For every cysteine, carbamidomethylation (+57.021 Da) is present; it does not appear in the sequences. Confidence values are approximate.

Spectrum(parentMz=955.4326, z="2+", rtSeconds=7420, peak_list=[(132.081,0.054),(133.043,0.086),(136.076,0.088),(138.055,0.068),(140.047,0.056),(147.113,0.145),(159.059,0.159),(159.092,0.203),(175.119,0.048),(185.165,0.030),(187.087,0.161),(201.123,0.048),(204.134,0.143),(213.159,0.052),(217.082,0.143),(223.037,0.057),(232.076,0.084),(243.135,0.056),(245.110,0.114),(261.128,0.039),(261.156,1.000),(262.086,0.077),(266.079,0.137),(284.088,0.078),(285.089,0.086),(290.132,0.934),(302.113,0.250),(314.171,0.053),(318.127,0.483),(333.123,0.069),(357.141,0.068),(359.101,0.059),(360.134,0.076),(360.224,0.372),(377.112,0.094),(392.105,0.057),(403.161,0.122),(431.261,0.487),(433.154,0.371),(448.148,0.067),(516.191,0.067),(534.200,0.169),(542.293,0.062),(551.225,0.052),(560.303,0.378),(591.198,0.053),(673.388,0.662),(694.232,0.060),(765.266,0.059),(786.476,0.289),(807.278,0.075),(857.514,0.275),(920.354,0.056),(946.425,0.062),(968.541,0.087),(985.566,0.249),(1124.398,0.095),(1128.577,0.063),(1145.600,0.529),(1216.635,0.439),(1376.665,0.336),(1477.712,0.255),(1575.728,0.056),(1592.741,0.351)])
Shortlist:
1. MWDTCACQAILEAVGGK | very strong
Molecular formula: C80H128N22O26S3
Explained intensity: 86%
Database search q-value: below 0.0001
Species: Nematostella vectensis
Precursor neutral mass: 1908.851 Da
Residues whose order the peaks leave open: M1-W2
Fragment matches: 133.043 = immonium C(cam) | 147.113 = y1 | 159.092 = immonium W | 204.134 = y2 | 217.082 = int(DT) | 232.076 = int(CA) | 243.135 = int(LE) | 261.156 = y3 | 262.086 = int(TC) | 290.132 = a2 | 302.113 = int(WD) | 314.171 = int(LEA) | 318.127 = b2 | 333.123 = int(TCA) | 359.101 = int(DTC-H2O) | 360.134 = int(ACQ) | 360.224 = y4 | 377.112 = int(DTC) | 392.105 = int(CAC) | 403.161 = int(WDT) | 431.261 = y5 | 433.154 = b3 | 448.148 = int(DTCA) | 516.191 = b4-H2O | 534.200 = b4 | 542.293 = y6-H2O | 560.303 = y6 | 673.388 = y7 | 694.232 = b5 | 765.266 = b6 | 786.476 = y8 | 857.514 = y9 | 946.425 = precursor-H2O 2+ | 968.541 = y10-NH3 | 985.566 = y10 | 1124.398 = b9 | 1128.577 = y11-NH3 | 1145.600 = y11 | 1216.635 = y12 | 1376.665 = y13 | 1477.712 = y14 | 1575.728 = y15-NH3 | 1592.741 = y15

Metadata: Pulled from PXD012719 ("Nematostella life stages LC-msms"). Organism: Nematostella vectensis. Protein cleavage by trypsin. Mass spectrometer: Q Exactive. Fragmentation method: HCD.